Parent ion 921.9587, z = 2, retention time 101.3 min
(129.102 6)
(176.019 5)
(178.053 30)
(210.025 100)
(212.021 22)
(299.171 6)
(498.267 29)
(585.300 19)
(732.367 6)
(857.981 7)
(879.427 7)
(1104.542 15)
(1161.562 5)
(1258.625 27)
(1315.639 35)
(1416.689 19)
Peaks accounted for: 498.267: y4; 732.367: y6; 879.427: y7; 1104.542: y9; 1161.562: y10; 1315.639: y12; 1416.689: y13; 299.171: b3; 585.300: b6; 1258.625: b12
Plausible peptides:
1. IGQQTGPGPQFFSPPER (almost certain, 99%)
Modified residues: none
Theoretical neutral mass: 1841.9060 Da
Precursor error: -1.7 ppm
Cleavages seen: 10 of 16
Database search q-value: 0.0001
Observed mass: 1841.903 Da
Residues the ladder does not order: I1-Q3, P9-Q10, P14-R17

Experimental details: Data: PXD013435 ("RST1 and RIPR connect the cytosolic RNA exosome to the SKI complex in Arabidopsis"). Sample organism: Arabidopsis thaliana. Sample conditions: strain: Col-0; material: flower buds. The proteins had been digested by trypsin. Instrument used: Q Exactive.